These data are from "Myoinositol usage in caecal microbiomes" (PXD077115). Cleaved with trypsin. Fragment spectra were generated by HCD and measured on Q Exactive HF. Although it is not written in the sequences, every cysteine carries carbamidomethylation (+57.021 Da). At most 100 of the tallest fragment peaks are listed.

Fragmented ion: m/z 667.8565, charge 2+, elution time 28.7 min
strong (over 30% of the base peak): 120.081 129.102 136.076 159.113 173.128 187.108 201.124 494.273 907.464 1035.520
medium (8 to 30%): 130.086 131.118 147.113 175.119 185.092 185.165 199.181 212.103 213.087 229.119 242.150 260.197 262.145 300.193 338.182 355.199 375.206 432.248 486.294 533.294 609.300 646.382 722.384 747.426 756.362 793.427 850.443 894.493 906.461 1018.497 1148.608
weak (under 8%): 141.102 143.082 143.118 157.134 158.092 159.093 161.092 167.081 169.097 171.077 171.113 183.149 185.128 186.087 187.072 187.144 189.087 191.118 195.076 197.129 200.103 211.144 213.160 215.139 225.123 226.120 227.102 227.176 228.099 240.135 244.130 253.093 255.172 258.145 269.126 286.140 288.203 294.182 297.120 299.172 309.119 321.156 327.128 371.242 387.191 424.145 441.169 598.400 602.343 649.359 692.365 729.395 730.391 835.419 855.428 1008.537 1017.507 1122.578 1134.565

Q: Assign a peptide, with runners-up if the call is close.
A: SVLQGGALDGVYR - 0.99

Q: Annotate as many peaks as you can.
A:
y1	175.119
y2	338.182
y4	494.273
y5	609.300
y6	722.384
y7	793.427
y8	850.443
y9	907.464
y10	1035.520
y11	1148.608
b2	187.108
b3	300.193
y1-NH3	158.092
y2-NH3	321.156
y10-H2O	1017.507
y10-NH3	1018.497
b2-H2O	169.097
a2	159.113
int AL-CO	157.134
int AL	185.128
int VL-CO	185.165
int QG	186.087
int LD-CO	201.124
int VL	213.160
int LD	229.119
int LQ	242.150
int LDG	286.140
int LQG	299.172
imm. Y	136.076

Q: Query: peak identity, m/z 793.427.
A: The signal at m/z 793.427 corresponds to y7, namely the last 7 residues (ALDGVYR), charge 1+.